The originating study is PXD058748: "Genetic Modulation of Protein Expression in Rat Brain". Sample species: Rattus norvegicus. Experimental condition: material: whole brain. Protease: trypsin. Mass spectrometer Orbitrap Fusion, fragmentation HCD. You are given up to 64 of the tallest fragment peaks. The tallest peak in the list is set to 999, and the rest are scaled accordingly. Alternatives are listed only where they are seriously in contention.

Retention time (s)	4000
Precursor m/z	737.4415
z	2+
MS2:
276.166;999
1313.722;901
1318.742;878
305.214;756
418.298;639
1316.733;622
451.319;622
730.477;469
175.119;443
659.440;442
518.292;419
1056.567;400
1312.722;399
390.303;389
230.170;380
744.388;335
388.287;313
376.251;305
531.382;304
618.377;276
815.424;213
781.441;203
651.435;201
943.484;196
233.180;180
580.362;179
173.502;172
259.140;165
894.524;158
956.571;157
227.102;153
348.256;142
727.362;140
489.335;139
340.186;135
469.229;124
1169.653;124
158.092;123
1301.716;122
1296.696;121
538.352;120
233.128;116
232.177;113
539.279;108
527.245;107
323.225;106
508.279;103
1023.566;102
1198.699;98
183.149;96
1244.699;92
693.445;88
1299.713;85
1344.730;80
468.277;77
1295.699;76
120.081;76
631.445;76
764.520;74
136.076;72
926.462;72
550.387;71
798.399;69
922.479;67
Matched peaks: y1 = 451.319; y2 = 580.362; y3 = 693.445; b1 = 376.251; b2 = 489.335; b3 = 618.377; b4 = 781.441; b5 = 894.524; b6 = 1023.566; a1 = 348.256; imm(Y) = 136.076; tag ion = 305.214
Peptide candidates:
* [TMTpro]-ALEYIEK[TMTpro] | 90%
Mods: a TMTpro tag on the N-terminus and a TMTpro tag on K7
Elemental formula: C56[13C]14H114N10[15N]4O19
Theoretical neutral mass: 1472.8736 Da
Explained intensity: 20%
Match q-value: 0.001
Protein match: Secretogranin-2 (Scg2, P10362)
Protein's organism: Rattus norvegicus
Measured neutral mass: 1472.868 Da
Order not shown by the fragments: none
Likely also present: [TMTpro]-LLQAPELETR/2 at m/z 737.43, with y1 = 175.119; y2 = 276.166; y4 = 518.292; b2 = 531.382; b3 = 659.440; b4 = 730.477; y6 = 744.388; y7 = 815.424; y8 = 943.484; b6 = 956.571; y9 = 1056.567; b8 = 1198.699